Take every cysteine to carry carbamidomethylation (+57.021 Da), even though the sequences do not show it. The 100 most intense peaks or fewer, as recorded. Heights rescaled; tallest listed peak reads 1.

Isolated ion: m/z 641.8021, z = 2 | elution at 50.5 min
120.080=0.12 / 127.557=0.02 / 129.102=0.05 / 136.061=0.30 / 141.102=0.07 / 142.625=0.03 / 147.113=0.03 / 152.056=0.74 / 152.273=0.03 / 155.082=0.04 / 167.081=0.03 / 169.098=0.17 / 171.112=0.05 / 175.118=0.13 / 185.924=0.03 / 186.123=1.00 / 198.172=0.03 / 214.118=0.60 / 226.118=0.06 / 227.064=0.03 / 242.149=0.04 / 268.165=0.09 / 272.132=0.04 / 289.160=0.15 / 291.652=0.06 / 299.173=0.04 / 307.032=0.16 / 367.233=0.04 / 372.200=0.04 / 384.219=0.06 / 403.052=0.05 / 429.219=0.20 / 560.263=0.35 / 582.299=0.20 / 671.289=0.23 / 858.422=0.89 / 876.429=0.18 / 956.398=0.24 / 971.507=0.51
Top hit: NVIGLQMGT(+79.97)NR [firm]
Mods: phosphorylation on T9 | Formula: C49H88N17O19PS | Theoretical neutral mass: 1281.5901 Da | Mass error: -0.3 ppm | From protein: Transgelin-2 (TAGLN2, P37802) | Residues: 172-182 | Protein's organism: Homo sapiens | Precursor neutral mass: 1281.590 Da
Peak labels:
175.118 → y(1)
289.160 → y(2)
956.398 → y(8)
214.118 → b(2)
384.219 → b(4)
272.132 → y(2)-NH3
372.200 → y(3)-H3PO4
429.219 → y(4)-H3PO4
560.263 → y(5)-H3PO4
858.422 → y(8)-H3PO4
971.507 → y(9)-H3PO4
186.123 → a(2)
171.112 → internal-IG
242.149 → internal-LQ
299.173 → internal-GLQ

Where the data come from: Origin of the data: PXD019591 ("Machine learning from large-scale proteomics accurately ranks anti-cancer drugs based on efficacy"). Sample source (organism): Homo sapiens. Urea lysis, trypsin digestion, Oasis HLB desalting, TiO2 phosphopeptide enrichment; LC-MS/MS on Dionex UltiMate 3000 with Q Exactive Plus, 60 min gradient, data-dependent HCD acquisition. Recorded for this sample: material: cancer cell line. Protease for the digest: trypsin. Instrument of acquisition: Q Exactive Plus.